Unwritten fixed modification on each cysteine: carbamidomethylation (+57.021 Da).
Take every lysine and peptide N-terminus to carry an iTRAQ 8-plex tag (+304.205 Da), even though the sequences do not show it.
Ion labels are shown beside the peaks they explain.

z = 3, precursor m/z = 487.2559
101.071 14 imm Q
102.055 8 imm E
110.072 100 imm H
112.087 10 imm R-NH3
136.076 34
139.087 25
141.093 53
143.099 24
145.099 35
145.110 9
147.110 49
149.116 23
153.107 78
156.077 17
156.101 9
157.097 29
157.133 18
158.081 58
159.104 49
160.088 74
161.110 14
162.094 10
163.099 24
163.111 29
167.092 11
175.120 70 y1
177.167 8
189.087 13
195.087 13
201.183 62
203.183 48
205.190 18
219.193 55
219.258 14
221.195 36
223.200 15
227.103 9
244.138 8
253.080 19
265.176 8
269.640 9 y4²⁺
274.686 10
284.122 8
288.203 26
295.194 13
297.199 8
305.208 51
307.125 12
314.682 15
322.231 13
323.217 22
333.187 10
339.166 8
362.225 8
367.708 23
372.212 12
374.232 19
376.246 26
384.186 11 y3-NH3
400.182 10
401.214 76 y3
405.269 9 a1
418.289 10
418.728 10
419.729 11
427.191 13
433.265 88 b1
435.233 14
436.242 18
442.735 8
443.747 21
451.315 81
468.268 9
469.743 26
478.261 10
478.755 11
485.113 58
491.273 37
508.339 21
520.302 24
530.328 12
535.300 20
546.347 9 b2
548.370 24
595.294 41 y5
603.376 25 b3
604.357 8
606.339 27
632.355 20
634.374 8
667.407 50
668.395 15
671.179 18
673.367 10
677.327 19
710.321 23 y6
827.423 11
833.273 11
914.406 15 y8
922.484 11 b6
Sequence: QLGFDGHPER
P(correct): 99%
Not ruled out: none
Modifications: only the fixed ones
Formula: C57[13C]7H98N19[15N]O19
Calculated mass: 1458.7522 Da
Cleavages seen: 8 of 9
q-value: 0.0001
Source protein: Phosphatidylinositol-specific phospholipase C X domain-containing protein (C7M84_007820, A0A3R7PG65)
Position in protein: 250-259
Termini: one end was not made by the enzyme

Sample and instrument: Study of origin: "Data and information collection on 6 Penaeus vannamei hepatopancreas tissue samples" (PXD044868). Derived from Penaeus vannamei. Shrimp (Penaeus vannamei) were injected with dsRNA against interferon regulatory factor (PvIRF) or control EGFP dsRNA, then infected with white spot syndrome virus 12 h later. Hepatopancreas was collected 12 h after infection, pooled into three subgroups per group, and profiled by iTRAQ quantitative proteomics. Recorded for this sample: material: hepatopancreas; treatment: white spot syndrome virus infection; time: 12 h post infection. Enzymatic digestion was performed using trypsin. The mass spectrometer was Q Exactive HF.